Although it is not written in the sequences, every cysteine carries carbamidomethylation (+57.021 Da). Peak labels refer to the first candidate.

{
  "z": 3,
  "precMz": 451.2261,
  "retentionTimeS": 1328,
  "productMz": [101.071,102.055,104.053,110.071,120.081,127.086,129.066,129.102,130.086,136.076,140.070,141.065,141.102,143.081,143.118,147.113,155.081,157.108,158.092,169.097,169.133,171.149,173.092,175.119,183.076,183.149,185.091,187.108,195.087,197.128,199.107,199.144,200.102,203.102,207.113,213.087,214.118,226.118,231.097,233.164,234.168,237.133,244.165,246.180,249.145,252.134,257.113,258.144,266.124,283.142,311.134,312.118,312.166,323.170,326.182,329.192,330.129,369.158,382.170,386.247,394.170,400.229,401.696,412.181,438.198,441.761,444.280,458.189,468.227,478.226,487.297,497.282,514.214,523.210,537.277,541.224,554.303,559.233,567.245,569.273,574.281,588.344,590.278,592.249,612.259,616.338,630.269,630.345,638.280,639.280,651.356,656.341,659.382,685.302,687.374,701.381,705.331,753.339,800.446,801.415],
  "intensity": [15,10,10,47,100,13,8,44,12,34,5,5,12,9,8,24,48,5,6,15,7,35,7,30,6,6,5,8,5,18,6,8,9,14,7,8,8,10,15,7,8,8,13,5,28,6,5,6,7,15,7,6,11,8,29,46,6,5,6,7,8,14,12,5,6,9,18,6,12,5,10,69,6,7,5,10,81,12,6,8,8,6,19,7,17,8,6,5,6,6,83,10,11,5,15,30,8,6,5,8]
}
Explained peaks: 175.119 = y1, 329.192 = y3, 400.229 = y4, 497.282 = y5, 249.145 = y5²⁺, 554.303 = y6, 651.356 = y7, 326.182 = y7²⁺, 231.097 = b2, 559.233 = b6, 630.269 = b7, 157.108 = y1-H2O, 158.092 = y1-NH3, 312.166 = y3-NH3, 537.277 = y6-NH3, 213.087 = b2-H2O, 541.224 = b6-H2O, 612.259 = b7-H2O, 203.102 = a2, 200.102 = internal-AGA, 214.118 = internal-AAA, 226.118 = internal-APG, 252.134 = internal-PGP, 312.118 = internal-EEA-H2O, 323.170 = internal-APGP, 330.129 = internal-EEA, 102.055 = immonium E
Top candidate: TEEAGAAAPGPAPGR (very high)
Modifications: none; Elemental formula: C56H90N18O21; Theoretical neutral mass: 1350.6528 Da; Explained intensity: 38%; Protein match: OCIA domain containing 2 (OCIAD2, A0A671YB54); Protein's organism: Sparus aurata; Neutral mass: 1350.656 Da; Residues whose order the peaks leave open: T1-E2, E3-A6, P13-G14
Probable second peptide in the scan: VVAADPTVK, charge 2, m/z 450.26; its peaks: 147.113 = y1, 199.144 = b2, 246.180 = y2, 444.280 = y4, 630.345 = y6, 701.381 = y7, 800.446 = y8

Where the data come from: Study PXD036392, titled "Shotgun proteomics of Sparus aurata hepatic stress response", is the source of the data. The sample is from Sparus aurata. Experimental condition: material: liver; trial: net handling; time: 45 days. Proteolytic enzyme: trypsin. The data come from Q Exactive.